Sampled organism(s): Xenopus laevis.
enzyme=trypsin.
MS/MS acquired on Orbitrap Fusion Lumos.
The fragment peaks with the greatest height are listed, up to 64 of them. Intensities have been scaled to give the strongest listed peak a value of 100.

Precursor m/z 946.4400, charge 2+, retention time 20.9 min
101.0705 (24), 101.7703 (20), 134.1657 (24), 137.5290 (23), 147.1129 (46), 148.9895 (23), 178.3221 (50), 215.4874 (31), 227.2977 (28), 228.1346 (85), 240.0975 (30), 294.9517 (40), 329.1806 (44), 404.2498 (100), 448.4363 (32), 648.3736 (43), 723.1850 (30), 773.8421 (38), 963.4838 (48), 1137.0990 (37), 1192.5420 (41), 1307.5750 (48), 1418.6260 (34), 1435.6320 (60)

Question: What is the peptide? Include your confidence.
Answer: INTQQDNDAEDMISAVK
Chance of being right: 99%

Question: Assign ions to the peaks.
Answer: 147.11 = y1 | 404.25 = y4 | 648.37 = y6 | 963.48 = y9 | 1192.54 = y11 | 1307.58 = y12 | 1435.63 = y13 | 228.13 = b2 | 329.18 = b3 | 1418.63 = y13-NH3 | 773.84 = y14-NH3²⁺ | 101.07 = imm. Q

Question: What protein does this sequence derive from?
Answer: Tyrosine-protein kinase BAZ1B (baz1b, A8DZJ1), residues 799 to 815 (shared; other genes: 2).